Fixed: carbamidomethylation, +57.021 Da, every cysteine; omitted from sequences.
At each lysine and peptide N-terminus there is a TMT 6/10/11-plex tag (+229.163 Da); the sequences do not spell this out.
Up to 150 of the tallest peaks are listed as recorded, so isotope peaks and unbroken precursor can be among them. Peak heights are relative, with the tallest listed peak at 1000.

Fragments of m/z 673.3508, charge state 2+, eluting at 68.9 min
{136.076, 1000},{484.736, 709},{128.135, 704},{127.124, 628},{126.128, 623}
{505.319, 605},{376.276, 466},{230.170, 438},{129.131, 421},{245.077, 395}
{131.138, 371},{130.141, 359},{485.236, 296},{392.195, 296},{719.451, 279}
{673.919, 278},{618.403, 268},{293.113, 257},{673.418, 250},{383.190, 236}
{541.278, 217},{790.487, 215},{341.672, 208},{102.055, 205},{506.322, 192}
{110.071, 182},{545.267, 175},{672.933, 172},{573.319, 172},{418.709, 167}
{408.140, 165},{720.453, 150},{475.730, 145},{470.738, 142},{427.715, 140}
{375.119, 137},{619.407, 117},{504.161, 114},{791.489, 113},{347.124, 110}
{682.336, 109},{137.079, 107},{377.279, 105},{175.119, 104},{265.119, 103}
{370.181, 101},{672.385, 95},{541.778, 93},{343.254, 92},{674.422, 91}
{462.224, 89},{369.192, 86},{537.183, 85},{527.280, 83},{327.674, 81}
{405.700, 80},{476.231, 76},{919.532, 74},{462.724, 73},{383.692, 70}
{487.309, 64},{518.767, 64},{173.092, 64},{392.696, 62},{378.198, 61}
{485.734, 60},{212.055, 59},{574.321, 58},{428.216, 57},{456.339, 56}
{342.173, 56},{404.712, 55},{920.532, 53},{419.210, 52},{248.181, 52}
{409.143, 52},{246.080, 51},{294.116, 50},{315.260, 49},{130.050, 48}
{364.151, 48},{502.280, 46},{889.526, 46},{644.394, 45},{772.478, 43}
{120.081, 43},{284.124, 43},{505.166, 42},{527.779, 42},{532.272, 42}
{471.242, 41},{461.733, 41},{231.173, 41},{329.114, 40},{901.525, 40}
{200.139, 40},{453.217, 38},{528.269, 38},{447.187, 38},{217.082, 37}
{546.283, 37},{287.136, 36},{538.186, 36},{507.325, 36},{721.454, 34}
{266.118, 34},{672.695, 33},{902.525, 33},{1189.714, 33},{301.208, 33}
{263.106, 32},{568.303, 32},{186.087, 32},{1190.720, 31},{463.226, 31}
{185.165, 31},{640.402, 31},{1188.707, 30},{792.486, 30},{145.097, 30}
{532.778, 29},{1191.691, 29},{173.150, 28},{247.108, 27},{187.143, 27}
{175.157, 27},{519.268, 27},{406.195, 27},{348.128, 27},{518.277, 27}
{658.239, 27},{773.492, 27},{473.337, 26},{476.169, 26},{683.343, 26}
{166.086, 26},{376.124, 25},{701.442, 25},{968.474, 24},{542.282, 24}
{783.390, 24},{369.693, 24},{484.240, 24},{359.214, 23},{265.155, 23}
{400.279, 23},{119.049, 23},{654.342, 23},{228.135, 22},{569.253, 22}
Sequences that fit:
1. EADHTANLVF (0.99)
Calculated monoisotopic mass: 1344.6877 Da
Precursor error: -0.5 ppm
Backbone bonds with an ion: 7 of 9
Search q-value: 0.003
Peptide ends: one end was not made by the enzyme
What each peak is:
b_7++: 484.736
reporter ion: 128.135
reporter ion: 127.124
reporter ion: 126.128
cleaved tag: 230.170
reporter ion: 129.131
reporter ion: 131.138
reporter ion: 130.141
b_7++ iso1: 485.236
b_5++: 392.195
b_5-H2O++: 383.190
b_8++: 541.278
E immonium: 102.055
H immonium: 110.071
b_6-H2O++: 418.709
b_7-H2O++: 475.730
b_6++: 427.715
b_4: 682.336
b_8++ iso1: 541.778
b_7-H2O++ iso1: 476.231
b_5-H2O++ iso1: 383.692
b_5++ iso1: 392.696
b_7++ iso2: 485.734
b_6++ iso1: 428.216
b_6-H2O++ iso1: 419.210
F immonium: 120.081
b_8-H2O++: 532.272
cleaved tag iso1: 231.173
internal-TAN: 287.136
b_8-H2O++ iso1: 532.778
b_4 iso1: 683.343
y_1: 166.086
b_8++ iso2: 542.282
b_5: 783.390
b_1: 359.214
y_2: 265.155
a_4: 654.342

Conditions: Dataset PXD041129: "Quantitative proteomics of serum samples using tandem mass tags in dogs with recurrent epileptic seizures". Sample organism: Canis lupus. Serum proteins reduced, alkylated, acetone precipitated, trypsin digested, TMT six-plex labeled, combined with internal standard pool; nanoLC C18 120 min gradient, Q Exactive Plus DDA Top8. Recorded for this sample: material: serum. The digest was prepared with trypsin.